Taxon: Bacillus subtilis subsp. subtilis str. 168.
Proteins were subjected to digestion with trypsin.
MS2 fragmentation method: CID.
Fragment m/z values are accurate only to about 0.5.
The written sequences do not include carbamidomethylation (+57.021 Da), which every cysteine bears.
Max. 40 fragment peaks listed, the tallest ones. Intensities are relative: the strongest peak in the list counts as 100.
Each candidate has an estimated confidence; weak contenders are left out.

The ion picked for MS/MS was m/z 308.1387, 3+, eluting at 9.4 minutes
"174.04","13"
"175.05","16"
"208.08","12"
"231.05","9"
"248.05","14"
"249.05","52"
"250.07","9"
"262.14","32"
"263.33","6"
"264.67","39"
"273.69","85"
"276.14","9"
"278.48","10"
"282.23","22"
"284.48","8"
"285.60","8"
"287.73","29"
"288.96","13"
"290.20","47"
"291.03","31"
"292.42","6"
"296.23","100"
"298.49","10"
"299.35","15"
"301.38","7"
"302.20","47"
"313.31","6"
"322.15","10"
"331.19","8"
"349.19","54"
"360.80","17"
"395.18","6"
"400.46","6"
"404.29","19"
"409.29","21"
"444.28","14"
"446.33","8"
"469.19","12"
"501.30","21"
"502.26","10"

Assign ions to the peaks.
- y2 +SR, 262.14
- y3 +S, 349.19
- y4++ +F, 249.05
- y5++ +S, 292.42
- y6++ +H, 360.80
- y7++ +S, 404.29
- b5++, 287.73
- y7-H2O++, 395.18
- y1 or a2, 175.05
- b3-H2O or b6-H2O++, 322.15
- b6++ or y3-H2O, 331.19
- p-H2O+++, 302.20

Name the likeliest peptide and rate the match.
  DSHSFSSR (high)

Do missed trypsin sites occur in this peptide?
No, none.

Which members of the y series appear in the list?
y2, y3, y4, y5, y6 and y7.

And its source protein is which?
Uncharacterized protein YuiA (yuiA, O32110), residues 40 to 47.